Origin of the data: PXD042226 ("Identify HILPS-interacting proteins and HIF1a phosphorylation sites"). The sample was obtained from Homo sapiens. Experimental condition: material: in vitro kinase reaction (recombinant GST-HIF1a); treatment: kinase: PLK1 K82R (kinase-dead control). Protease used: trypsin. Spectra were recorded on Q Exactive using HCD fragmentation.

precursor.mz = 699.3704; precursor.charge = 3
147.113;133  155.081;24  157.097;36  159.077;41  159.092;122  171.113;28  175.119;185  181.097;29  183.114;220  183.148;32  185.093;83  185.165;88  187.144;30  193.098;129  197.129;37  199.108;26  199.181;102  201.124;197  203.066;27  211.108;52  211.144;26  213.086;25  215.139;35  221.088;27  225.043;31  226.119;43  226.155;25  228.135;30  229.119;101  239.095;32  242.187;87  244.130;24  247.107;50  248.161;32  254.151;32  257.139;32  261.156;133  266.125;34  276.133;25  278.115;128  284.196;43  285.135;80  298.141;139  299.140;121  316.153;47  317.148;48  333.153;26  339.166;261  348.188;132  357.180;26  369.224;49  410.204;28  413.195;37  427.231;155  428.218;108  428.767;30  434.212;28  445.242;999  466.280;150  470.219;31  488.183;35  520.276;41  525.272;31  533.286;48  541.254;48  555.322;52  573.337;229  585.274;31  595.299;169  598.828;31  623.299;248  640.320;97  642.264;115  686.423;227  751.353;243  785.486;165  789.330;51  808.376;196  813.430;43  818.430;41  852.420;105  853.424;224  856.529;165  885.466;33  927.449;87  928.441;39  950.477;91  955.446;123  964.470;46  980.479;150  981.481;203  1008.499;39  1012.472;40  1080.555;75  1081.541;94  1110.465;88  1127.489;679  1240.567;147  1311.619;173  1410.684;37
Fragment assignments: 147.113 (y(1) +K); 261.156 (y(2) +N); 348.188 (y(3) +S); 445.242 (y(4) +P); 573.337 (y(5) +K); 686.423 (y(6) +L); 785.486 (y(7) +V); 856.529 (y(8) +A); 428.767 (y(8)²⁺); 211.108 (b(2) +(-17.03)-QV); 339.166 (b(3) +Q); 623.299 (b(5) +FH); 751.353 (b(6) +Q); 808.376 (b(7) +G); 955.446 (b(8) +F); 1012.472 (b(9) +G); 1127.489 (b(10) +D); 1240.567 (b(11) +L); 1311.619 (b(12) +A); 1410.684 (b(13) +V); 244.130 (y(2)-NH3); 427.231 (y(4)-H2O); 428.218 (y(4)-NH3); 555.322 (y(5)-H2O); 193.098 (b(2)-H2O); 1110.465 (b(10)-NH3); 183.114 (a(2)); 595.299 (a(5)); 927.449 (a(8)); 157.097 (int. PS-CO); 171.113 (int. AV); 185.093 (int. PS); 201.124 (int. DL-CO); 226.155 (int. KP); 228.135 (int. VQ); 229.119 (int. DL); 242.187 (int. LK); 257.139 (int. FH-CO); 266.125 (int. HQ); 276.133 (int. QF); 284.196 (int. LAV); 285.135 (int. FH); 357.180 (int. GDLA); 413.195 (int. QFH); 470.219 (int. FHQG); 541.254 (int. QFHQ)
Best candidate: (-17.03)-QVQFHQGFGDLAVLKPSNK [confident, 99%]
Theoretical neutral mass: 2095.0851 Da | Precursor mass error: +2.0 ppm | Explained intensity: 65% | Protein's organism: Homo sapiens | Order taken from the database: Q1-V2, F4-H5